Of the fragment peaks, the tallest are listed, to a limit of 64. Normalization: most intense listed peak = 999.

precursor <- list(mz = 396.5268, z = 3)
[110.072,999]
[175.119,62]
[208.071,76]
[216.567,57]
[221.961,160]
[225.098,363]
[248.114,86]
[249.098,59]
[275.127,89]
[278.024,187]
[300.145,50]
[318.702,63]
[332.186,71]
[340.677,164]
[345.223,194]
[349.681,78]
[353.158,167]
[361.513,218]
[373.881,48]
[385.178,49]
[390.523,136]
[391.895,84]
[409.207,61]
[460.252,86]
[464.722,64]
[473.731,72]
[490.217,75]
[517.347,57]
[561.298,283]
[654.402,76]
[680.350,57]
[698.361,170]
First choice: SHQHHTDVAR, 0.99
Modifications: none | Formula: C48H74N20O16 | Matched intensity: 69% | Cleavages seen: 7 of 9 | Organism: Frankia alni | Neutral mass: 1186.559 Da | Order not fixed by the main ion series: S1-H2, V8-A9
Assignments: 110.07 immonium H, 175.12 y1, 225.10 b2, 275.13 HH internal, 340.68 y6-H2O++, 345.22 y3, 349.68 y6++, 353.16 b3, 390.52 precursor-H2O+++, 409.21 y7-H2O++, 460.25 y4, 473.73 y8-NH3++, 490.22 b4, 561.30 y5, 680.35 y6-H2O, 698.36 y6

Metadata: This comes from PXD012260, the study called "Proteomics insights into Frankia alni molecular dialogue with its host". The sample was obtained from Frankia alni ACN14a. Sample details: strain: ACN14a. Cleaved with trypsin. Recorded on Q Exactive.